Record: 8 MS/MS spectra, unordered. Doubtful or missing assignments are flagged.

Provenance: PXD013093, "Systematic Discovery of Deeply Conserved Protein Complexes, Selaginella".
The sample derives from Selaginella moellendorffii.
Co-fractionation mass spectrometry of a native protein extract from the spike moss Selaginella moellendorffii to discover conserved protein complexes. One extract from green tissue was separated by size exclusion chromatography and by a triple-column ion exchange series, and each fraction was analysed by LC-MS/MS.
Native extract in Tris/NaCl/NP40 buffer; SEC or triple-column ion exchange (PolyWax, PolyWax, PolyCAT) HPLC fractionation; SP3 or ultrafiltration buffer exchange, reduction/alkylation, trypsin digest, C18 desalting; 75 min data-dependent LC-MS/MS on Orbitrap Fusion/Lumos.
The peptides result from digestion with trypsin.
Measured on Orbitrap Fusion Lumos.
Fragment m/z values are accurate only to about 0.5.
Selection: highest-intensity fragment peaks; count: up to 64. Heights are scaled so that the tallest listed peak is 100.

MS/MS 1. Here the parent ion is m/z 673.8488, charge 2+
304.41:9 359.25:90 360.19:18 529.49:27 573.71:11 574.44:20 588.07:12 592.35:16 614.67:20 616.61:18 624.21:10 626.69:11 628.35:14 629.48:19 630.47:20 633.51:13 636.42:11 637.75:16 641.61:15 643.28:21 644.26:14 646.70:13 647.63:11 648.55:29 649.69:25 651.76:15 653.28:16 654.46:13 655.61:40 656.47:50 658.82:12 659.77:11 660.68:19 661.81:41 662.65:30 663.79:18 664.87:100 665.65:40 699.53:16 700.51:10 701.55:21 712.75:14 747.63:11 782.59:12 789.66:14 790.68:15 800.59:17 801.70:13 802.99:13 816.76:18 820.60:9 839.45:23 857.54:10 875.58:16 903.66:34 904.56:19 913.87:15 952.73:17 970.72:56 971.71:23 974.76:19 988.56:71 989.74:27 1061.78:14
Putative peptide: ATLSASDATGLPSR, probability 99%
Bond coverage: 9 of 13
Neutral mass: 1345.683 Da
Interpreted peaks:
304.41 9 ?
359.25 90 y3+
360.19 18 y3+ iso1
529.49 27 y5+
573.71 11 ?
574.44 20 ?
588.07 12 y12++
592.35 16 ?
614.67 20 ?
616.61 18 ?
624.21 10 ?
626.69 11 ?
628.35 14 b7-H2O+
629.48 19 ?
630.47 20 y6+
633.51 13 ?
636.42 11 ?
637.75 16 ?
641.61 15 ?
643.28 21 ?
644.26 14 ?
646.70 13 ?
647.63 11 ?
648.55 29 ?
649.69 25 ?
651.76 15 ?
653.28 16 ?
654.46 13 ?
655.61 40 ?
656.47 50 ?
658.82 12 ?
659.77 11 ?
660.68 19 ?
661.81 41 ?
662.65 30 ?
663.79 18 ?
664.87 100 p-H2O++
665.65 40 ?
699.53 16 b8-H2O+
700.51 10 ?
701.55 21 y7+
712.75 14 ?
747.63 11 ?
782.59 12 ?
789.66 14 ?
790.68 15 ?
800.59 17 b9-H2O+
801.70 13 ?
802.99 13 ?
816.76 18 ?
820.60 9 ?
839.45 23 ?
857.54 10 b10-H2O+
875.58 16 b10+
903.66 34 y9+
904.56 19 y9+ iso1
913.87 15 ?
952.73 17 ?
970.72 56 b11-H2O+
971.71 23 b11-H2O+ iso1
974.76 19 y10+
988.56 71 b11+
989.74 27 b11+ iso1
1061.78 14 y11+

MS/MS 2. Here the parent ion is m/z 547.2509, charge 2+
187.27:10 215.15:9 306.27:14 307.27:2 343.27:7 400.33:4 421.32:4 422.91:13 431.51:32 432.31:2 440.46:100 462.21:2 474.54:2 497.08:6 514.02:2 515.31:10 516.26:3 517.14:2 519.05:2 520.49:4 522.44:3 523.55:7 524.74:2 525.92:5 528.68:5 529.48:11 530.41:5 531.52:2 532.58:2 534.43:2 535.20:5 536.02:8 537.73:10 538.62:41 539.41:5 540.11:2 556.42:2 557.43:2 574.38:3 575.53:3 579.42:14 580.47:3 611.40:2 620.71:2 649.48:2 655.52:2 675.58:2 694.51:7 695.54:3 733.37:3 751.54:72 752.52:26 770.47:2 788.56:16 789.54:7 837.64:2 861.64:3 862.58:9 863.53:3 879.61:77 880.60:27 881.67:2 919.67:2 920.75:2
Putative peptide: TLQGDGTDMR, probability 99%
Bond coverage: 8 of 9
Neutral mass: 1092.487 Da
Interpreted peaks:
187.27 10 a2+
215.15 9 b2+
306.27 14 y2+
307.27 2 ?
343.27 7 b3+
400.33 4 b4+
421.32 4 y3+
422.91 13 ?
431.51 32 y8-H2O++
432.31 2 ?
440.46 100 y8++
462.21 2 ?
474.54 2 ?
497.08 6 ?
514.02 2 ?
515.31 10 b5+
516.26 3 b5+ iso1
517.14 2 ?
519.05 2 ?
520.49 4 ?
522.44 3 y4+
523.55 7 ?
524.74 2 ?
525.92 5 ?
528.68 5 ?
529.48 11 ?
530.41 5 ?
531.52 2 ?
532.58 2 ?
534.43 2 ?
535.20 5 ?
536.02 8 ?
537.73 10 ?
538.62 41 p-H2O++
539.41 5 ?
540.11 2 ?
556.42 2 ?
557.43 2 ?
574.38 3 ?
575.53 3 ?
579.42 14 y5+
580.47 3 y5+ iso1
611.40 2 ?
620.71 2 ?
649.48 2 ?
655.52 2 ?
675.58 2 ?
694.51 7 y6+
695.54 3 y6+ iso1
733.37 3 y7-H2O+
751.54 72 y7+
752.52 26 y7+ iso1
770.47 2 ?
788.56 16 b8+
789.54 7 b8+ iso1
837.64 2 ?
861.64 3 y8-H2O+
862.58 9 y8-NH3+
863.53 3 y8-NH3+ iso1
879.61 77 y8+
880.60 27 y8+ iso1
881.67 2 ?
919.67 2 b9+
920.75 2 ?

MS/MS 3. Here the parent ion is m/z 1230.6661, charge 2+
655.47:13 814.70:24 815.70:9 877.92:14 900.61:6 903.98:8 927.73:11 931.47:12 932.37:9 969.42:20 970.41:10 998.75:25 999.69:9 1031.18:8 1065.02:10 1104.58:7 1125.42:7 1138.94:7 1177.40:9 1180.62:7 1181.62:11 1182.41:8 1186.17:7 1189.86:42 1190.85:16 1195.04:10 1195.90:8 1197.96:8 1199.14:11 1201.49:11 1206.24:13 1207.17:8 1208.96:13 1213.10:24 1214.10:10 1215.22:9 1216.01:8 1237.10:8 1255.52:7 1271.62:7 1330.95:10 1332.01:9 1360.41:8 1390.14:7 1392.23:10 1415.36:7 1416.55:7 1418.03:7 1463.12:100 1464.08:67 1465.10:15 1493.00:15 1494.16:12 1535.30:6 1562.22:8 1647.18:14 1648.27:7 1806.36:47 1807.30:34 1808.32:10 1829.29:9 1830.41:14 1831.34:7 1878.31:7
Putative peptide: EAAVAAAAPFVPPNLNLPPSLASSR, probability 60%
Neutral mass: 2459.318 Da
Interpreted peaks:
655.47 13 b8+
814.70 24 y8+
815.70 9 y8+ iso1
877.92 14 ?
900.61 6 ?
903.98 8 y17++
927.73 11 y9+
931.47 12 ?
932.37 9 ?
969.42 20 ?
970.41 10 ?
998.75 25 b11+
999.69 9 b11+ iso1
1031.18 8 ?
1065.02 10 ?
1104.58 7 ?
1125.42 7 ?
1138.94 7 ?
1177.40 9 ?
1180.62 7 ?
1181.62 11 ?
1182.41 8 ?
1186.17 7 ?
1189.86 42 ?
1190.85 16 ?
1195.04 10 ?
1195.90 8 ?
1197.96 8 ?
1199.14 11 ?
1201.49 11 ?
1206.24 13 ?
1207.17 8 ?
1208.96 13 ?
1213.10 24 ?
1214.10 10 ?
1215.22 9 ?
1216.01 8 ?
1237.10 8 ?
1255.52 7 ?
1271.62 7 ?
1330.95 10 ?
1332.01 9 ?
1360.41 8 ?
1390.14 7 ?
1392.23 10 ?
1415.36 7 ?
1416.55 7 ?
1418.03 7 ?
1463.12 100 y14+
1464.08 67 y14+ iso1
1465.10 15 ?
1493.00 15 ?
1494.16 12 ?
1535.30 6 ?
1562.22 8 y15+
1647.18 14 b17+
1648.27 7 b17+ iso1
1806.36 47 y17+
1807.30 34 y17+ iso1
1808.32 10 ?
1829.29 9 ?
1830.41 14 ?
1831.34 7 ?
1878.31 7 ?

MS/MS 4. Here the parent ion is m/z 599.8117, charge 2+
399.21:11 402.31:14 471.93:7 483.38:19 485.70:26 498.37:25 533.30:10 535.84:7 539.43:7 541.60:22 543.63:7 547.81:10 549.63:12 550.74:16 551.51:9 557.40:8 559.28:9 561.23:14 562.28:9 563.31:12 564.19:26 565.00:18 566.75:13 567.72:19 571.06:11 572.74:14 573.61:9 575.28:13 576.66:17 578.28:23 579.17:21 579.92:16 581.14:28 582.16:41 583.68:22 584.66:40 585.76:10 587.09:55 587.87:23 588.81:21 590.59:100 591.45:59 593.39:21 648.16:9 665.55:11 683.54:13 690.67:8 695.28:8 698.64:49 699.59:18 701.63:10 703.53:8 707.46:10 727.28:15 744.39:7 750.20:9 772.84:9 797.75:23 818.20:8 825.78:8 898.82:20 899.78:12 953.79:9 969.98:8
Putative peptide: NDATVTVVHSR, probability 98%
Bond coverage: 5 of 10
Neutral mass: 1197.609 Da
Interpreted peaks:
399.21 11 ?
402.31 14 b4+
471.93 7 ?
483.38 19 b5-H2O+
485.70 26 y9++
498.37 25 y4+
533.30 10 ?
535.84 7 ?
539.43 7 ?
541.60 22 ?
543.63 7 ?
547.81 10 ?
549.63 12 ?
550.74 16 ?
551.51 9 ?
557.40 8 ?
559.28 9 ?
561.23 14 ?
562.28 9 ?
563.31 12 ?
564.19 26 ?
565.00 18 ?
566.75 13 ?
567.72 19 ?
571.06 11 ?
572.74 14 ?
573.61 9 ?
575.28 13 ?
576.66 17 ?
578.28 23 ?
579.17 21 ?
579.92 16 ?
581.14 28 ?
582.16 41 ?
583.68 22 ?
584.66 40 ?
585.76 10 ?
587.09 55 ?
587.87 23 ?
588.81 21 ?
590.59 100 p-H2O++
591.45 59 ?
593.39 21 ?
648.16 9 ?
665.55 11 ?
683.54 13 b7-H2O+
690.67 8 ?
695.28 8 ?
698.64 49 y6+
699.59 18 y6+ iso1
701.63 10 b7+
703.53 8 ?
707.46 10 ?
727.28 15 ?
744.39 7 ?
750.20 9 ?
772.84 9 ?
797.75 23 y7+
818.20 8 ?
825.78 8 ?
898.82 20 y8+
899.78 12 y8+ iso1
953.79 9 ?
969.98 8 y9+

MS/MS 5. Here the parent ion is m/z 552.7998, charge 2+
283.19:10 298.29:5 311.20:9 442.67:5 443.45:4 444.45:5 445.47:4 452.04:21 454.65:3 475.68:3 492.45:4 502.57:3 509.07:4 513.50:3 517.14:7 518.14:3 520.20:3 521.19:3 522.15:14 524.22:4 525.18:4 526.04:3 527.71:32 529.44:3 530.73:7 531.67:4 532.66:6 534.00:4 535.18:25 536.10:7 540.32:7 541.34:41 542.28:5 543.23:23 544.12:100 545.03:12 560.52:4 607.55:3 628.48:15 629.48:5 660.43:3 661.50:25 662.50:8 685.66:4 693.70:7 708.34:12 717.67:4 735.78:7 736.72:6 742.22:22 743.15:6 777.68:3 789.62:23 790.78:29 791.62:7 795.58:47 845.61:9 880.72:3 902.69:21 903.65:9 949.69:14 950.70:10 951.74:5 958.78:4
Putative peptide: TTLQTDGQLK, probability 99%
Bond coverage: 7 of 9
Neutral mass: 1103.585 Da
Interpreted peaks:
283.19 10 ?
298.29 5 b3-H2O+
311.20 9 ?
442.67 5 ?
443.45 4 ?
444.45 5 b4+
445.47 4 y4+
452.04 21 y8++
454.65 3 ?
475.68 3 ?
492.45 4 ?
502.57 3 ?
509.07 4 ?
513.50 3 ?
517.14 7 ?
518.14 3 ?
520.20 3 ?
521.19 3 ?
522.15 14 ?
524.22 4 ?
525.18 4 ?
526.04 3 ?
527.71 32 ?
529.44 3 ?
530.73 7 ?
531.67 4 ?
532.66 6 ?
534.00 4 ?
535.18 25 ?
536.10 7 ?
540.32 7 ?
541.34 41 ?
542.28 5 ?
543.23 23 ?
544.12 100 p-H2O++
545.03 12 ?
560.52 4 y5+
607.55 3 ?
628.48 15 ?
629.48 5 ?
660.43 3 b6+
661.50 25 y6+
662.50 8 y6+ iso1
685.66 4 ?
693.70 7 ?
708.34 12 ?
717.67 4 ?
735.78 7 ?
736.72 6 ?
742.22 22 ?
743.15 6 ?
777.68 3 ?
789.62 23 y7+
790.78 29 ?
791.62 7 ?
795.58 47 ?
845.61 9 b8+
880.72 3 ?
902.69 21 y8+
903.65 9 y8+ iso1
949.69 14 ?
950.70 10 ?
951.74 5 ?
958.78 4 b9+

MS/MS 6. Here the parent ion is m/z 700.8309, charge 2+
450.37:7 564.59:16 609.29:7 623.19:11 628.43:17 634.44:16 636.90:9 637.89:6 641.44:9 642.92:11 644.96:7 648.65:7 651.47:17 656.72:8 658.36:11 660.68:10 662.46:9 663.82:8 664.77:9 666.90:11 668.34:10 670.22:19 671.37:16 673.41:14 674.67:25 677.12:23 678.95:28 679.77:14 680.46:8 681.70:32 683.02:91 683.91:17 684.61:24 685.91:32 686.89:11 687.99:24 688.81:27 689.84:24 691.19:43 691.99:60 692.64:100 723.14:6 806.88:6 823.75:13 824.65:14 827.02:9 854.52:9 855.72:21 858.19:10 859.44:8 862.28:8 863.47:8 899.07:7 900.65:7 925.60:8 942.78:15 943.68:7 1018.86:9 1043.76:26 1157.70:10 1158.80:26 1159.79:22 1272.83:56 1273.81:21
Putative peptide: KNDTSYQNFQR, probability 99%
Bond coverage: 8 of 10
Neutral mass: 1399.647 Da
Interpreted peaks:
450.37 7 y3+
564.59 16 y4+
609.29 7 ?
623.19 11 ?
628.43 17 ?
634.44 16 ?
636.90 9 ?
637.89 6 ?
641.44 9 ?
642.92 11 ?
644.96 7 ?
648.65 7 ?
651.47 17 ?
656.72 8 ?
658.36 11 ?
660.68 10 ?
662.46 9 ?
663.82 8 ?
664.77 9 ?
666.90 11 ?
668.34 10 ?
670.22 19 ?
671.37 16 ?
673.41 14 ?
674.67 25 ?
677.12 23 ?
678.95 28 ?
679.77 14 ?
680.46 8 ?
681.70 32 ?
683.02 91 ?
683.91 17 ?
684.61 24 ?
685.91 32 ?
686.89 11 ?
687.99 24 ?
688.81 27 ?
689.84 24 ?
691.19 43 ?
691.99 60 p-H2O++
692.64 100 y5+
723.14 6 ?
806.88 6 ?
823.75 13 ?
824.65 14 ?
827.02 9 ?
854.52 9 ?
855.72 21 y6+
858.19 10 ?
859.44 8 ?
862.28 8 ?
863.47 8 ?
899.07 7 ?
900.65 7 ?
925.60 8 y7-NH3+
942.78 15 y7+
943.68 7 y7+ iso1
1018.86 9 ?
1043.76 26 y8+
1157.70 10 ?
1158.80 26 y9+
1159.79 22 y9+ iso1
1272.83 56 y10+
1273.81 21 y10+ iso1

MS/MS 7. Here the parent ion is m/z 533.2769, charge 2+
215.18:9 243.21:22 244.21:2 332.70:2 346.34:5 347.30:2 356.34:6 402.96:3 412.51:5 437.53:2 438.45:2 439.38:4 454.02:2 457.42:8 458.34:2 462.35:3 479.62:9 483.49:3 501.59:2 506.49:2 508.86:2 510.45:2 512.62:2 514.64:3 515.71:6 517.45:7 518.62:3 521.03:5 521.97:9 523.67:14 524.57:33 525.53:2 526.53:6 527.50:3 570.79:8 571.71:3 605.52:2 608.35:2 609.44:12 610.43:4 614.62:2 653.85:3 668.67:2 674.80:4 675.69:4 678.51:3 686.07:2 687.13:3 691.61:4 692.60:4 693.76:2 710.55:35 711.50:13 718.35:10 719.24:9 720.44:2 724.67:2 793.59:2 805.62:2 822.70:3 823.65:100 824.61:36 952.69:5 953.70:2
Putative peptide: LEITFDAEK, probability 99%
Bond coverage: 5 of 8
Neutral mass: 1064.539 Da
Interpreted peaks:
215.18 9 a2+
243.21 22 b2+
244.21 2 ?
332.70 2 ?
346.34 5 ?
347.30 2 ?
356.34 6 b3+
402.96 3 ?
412.51 5 ?
437.53 2 ?
438.45 2 ?
439.38 4 b4-H2O+
454.02 2 ?
457.42 8 b4+
458.34 2 b4+ iso1
462.35 3 y4+
479.62 9 ?
483.49 3 ?
501.59 2 ?
506.49 2 ?
508.86 2 ?
510.45 2 ?
512.62 2 ?
514.64 3 ?
515.71 6 ?
517.45 7 ?
518.62 3 ?
521.03 5 ?
521.97 9 ?
523.67 14 ?
524.57 33 p-H2O++
525.53 2 ?
526.53 6 ?
527.50 3 ?
570.79 8 ?
571.71 3 ?
605.52 2 ?
608.35 2 ?
609.44 12 y5+
610.43 4 y5+ iso1
614.62 2 ?
653.85 3 ?
668.67 2 ?
674.80 4 ?
675.69 4 ?
678.51 3 ?
686.07 2 ?
687.13 3 ?
691.61 4 ?
692.60 4 ?
693.76 2 ?
710.55 35 y6+
711.50 13 y6+ iso1
718.35 10 ?
719.24 9 ?
720.44 2 ?
724.67 2 ?
793.59 2 ?
805.62 2 y7-H2O+
822.70 3 ?
823.65 100 y7+
824.61 36 y7+ iso1
952.69 5 y8+
953.70 2 y8+ iso1

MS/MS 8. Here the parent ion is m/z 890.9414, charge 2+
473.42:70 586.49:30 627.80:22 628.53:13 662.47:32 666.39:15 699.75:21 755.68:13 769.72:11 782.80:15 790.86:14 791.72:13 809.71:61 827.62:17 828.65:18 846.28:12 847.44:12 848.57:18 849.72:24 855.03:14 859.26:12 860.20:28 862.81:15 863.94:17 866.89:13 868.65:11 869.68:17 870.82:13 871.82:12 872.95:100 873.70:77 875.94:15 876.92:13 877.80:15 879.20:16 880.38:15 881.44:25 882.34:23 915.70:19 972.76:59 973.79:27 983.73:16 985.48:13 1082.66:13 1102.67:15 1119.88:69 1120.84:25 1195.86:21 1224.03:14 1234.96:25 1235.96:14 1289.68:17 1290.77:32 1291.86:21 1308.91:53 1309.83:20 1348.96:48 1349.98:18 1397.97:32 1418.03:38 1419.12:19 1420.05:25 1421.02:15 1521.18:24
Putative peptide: YPTANDFGSEILPASAK, probability 99%
Bond coverage: 11 of 16
Neutral mass: 1779.868 Da
Interpreted peaks:
473.42 70 y5+
586.49 30 y6+
627.80 22 ?
628.53 13 ?
662.47 32 b6+
666.39 15 ?
699.75 21 y7+
755.68 13 ?
769.72 11 ?
782.80 15 ?
790.86 14 ?
791.72 13 ?
809.71 61 b7+
827.62 17 ?
828.65 18 y8+
846.28 12 ?
847.44 12 ?
848.57 18 b8-H2O+
849.72 24 ?
855.03 14 ?
859.26 12 ?
860.20 28 ?
862.81 15 ?
863.94 17 ?
866.89 13 ?
868.65 11 ?
869.68 17 ?
870.82 13 ?
871.82 12 ?
872.95 100 ?
873.70 77 ?
875.94 15 ?
876.92 13 ?
877.80 15 ?
879.20 16 ?
880.38 15 ?
881.44 25 ?
882.34 23 ?
915.70 19 y9+
972.76 59 y10+
973.79 27 y10+ iso1
983.73 16 ?
985.48 13 ?
1082.66 13 b10+
1102.67 15 ?
1119.88 69 y11+
1120.84 25 y11+ iso1
1195.86 21 b11+
1224.03 14 ?
1234.96 25 y12+
1235.96 14 y12+ iso1
1289.68 17 ?
1290.77 32 b12-H2O+
1291.86 21 ?
1308.91 53 b12+
1309.83 20 b12+ iso1
1348.96 48 y13+
1349.98 18 y13+ iso1
1397.97 32 ?
1418.03 38 ?
1419.12 19 ?
1420.05 25 y14+
1421.02 15 y14+ iso1
1521.18 24 y15+